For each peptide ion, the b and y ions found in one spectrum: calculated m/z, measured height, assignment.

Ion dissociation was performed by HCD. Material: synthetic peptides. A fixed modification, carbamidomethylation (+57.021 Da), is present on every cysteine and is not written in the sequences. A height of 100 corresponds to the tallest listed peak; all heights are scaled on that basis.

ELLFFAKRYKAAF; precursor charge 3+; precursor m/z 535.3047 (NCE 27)
(166.086,31) y1
(237.123,3) y2
(243.134,19) b2
(356.218,2) b3
(378.214,1) y6^2
(442.261,3) y7^2
(477.780,20) y8^2
(551.314,68) y9^2
(624.848,100) y10^2
(681.390,96) y11^2
(719.914,7) b12^2
(721.392,9) b6
(737.932,7) y12^2
(954.552,2) y8

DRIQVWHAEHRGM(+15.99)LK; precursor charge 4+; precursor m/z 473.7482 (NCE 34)
(147.113,41) y1
(257.143,19) b4^2
(260.197,6) y2
(272.135,14) b2
(296.157,5) y7^3
(365.522,33) y9^3
(379.211,41) y6^2
(385.219,22) b3
(399.716,8) b6^2
(427.549,8) y10^3
(443.732,11) y7^2
(460.572,3) y11^3
(464.254,8) y4
(468.246,41) b7^2
(476.913,5) b11^3
(479.250,70) y8^2
(495.920,6) b12^3
(503.764,14) b8^2
(513.278,73) b4
(540.952,2) y13^3
(544.932,24) b13^3
(547.780,100) y9^2
(568.286,22) b9^2
(582.627,5) b14^3
(612.346,84) b5
(640.819,19) y10^2
(690.354,3) y11^2
(757.414,5) y6
(798.426,25) b6
(816.894,2) b13^2
(886.456,5) y7
(957.493,6) y8

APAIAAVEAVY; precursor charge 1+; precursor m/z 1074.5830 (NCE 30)
(169.097,29) b2
(240.134,34) b3
(353.218,85) b4
(424.255,100) b5
(495.293,87) b6
(594.361,51) b7
(723.404,80) b8
(794.441,45) b9
(893.509,6) b10

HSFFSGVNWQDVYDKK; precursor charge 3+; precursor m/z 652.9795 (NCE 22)
(147.113,25) y1
(225.098,60) b2
(275.208,85) y2
(326.687,12) y5^2
(372.167,12) b3
(381.682,13) b7^2
(384.200,4) y6^2
(390.235,11) y3
(438.704,4) b8^2
(448.230,8) y7^2
(519.235,12) b4
(531.743,19) b9^2
(541.269,37) y8^2
(553.298,25) y4
(595.773,5) b10^2
(598.291,59) y9^2
(606.267,11) b5
(663.289,58) b6
(676.336,7) y11^2
(702.820,21) b12^2
(719.852,13) y12^2
(762.357,73) b7
(767.393,71) y6
(793.386,19) y13^2
(841.865,14) b14^2
(866.920,86) y14^2
(876.400,74) b8
(895.452,47) y7
(910.436,100) y15^2
(1062.479,18) b9
(1081.531,24) y8
(1190.538,5) b10
(1195.574,15) y9
(1305.565,7) b11
(1682.723,3) b14

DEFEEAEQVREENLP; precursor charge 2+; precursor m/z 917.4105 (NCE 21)
(116.071,7) y1
(229.155,6) y2
(245.077,3) b2
(343.198,2) y3
(392.145,2) b3
(521.188,3) b4
(650.230,4) b5
(681.794,2) b11^2
(721.268,4) b6
(746.315,6) b12^2
(757.384,8) y6
(795.376,3) y13^2
(803.337,39) b13^2
(850.310,3) b7
(856.452,3) y7
(859.879,100) b14^2
(978.369,3) b8
(984.511,2) y8
(1077.437,9) b9
(1113.553,3) y9
(1184.591,3) y10

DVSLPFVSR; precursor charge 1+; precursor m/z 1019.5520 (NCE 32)
(175.119,24) y1
(215.103,7) b2
(262.151,7) y2
(302.135,18) b3
(361.219,5) y3
(415.219,4) b4
(512.271,4) b5
(605.341,24) y5
(659.340,3) b6
(718.425,7) y6
(758.408,3) b7
(805.457,5) y7
(904.525,100) y8

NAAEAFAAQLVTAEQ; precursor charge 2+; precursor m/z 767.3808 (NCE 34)
(147.076,100) y1
(186.087,33) b2
(257.124,26) b3
(276.119,26) y2
(347.156,10) y3
(386.167,20) b4
(448.204,18) y4
(457.204,16) b5
(547.272,5) y5
(604.273,15) b6
(660.356,4) y6
(675.310,17) b7
(746.347,15) b8
(859.452,3) y8
(874.405,17) b9
(987.489,17) b10

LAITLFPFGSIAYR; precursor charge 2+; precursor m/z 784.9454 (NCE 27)
(185.128,7) b2
(298.213,5) b3
(399.260,19) b4
(409.219,1) y3
(455.743,4) y8^2
(512.344,8) b5
(609.336,1) y5
(659.413,6) b6
(666.357,3) y6
(813.425,3) y7
(910.478,100) y8
(1057.547,52) y9
(1170.631,12) y10
(1271.678,14) y11
(1384.762,2) y12

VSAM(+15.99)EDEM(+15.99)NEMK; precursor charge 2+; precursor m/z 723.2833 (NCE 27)
(147.113,20) y1
(187.108,23) b2
(258.145,16) b3
(278.153,24) y2
(405.180,19) b4
(407.196,5) y3
(521.239,14) y4
(534.223,7) b5
(594.714,56) y9^2
(630.233,71) y10^2
(649.250,8) b6
(668.274,20) y5
(673.749,37) y11^2
(778.292,5) b7
(797.317,29) y6
(912.344,59) y7
(1041.386,100) y8
(1168.413,5) b10
(1188.422,42) y9
(1259.459,30) y10
(1346.491,25) y11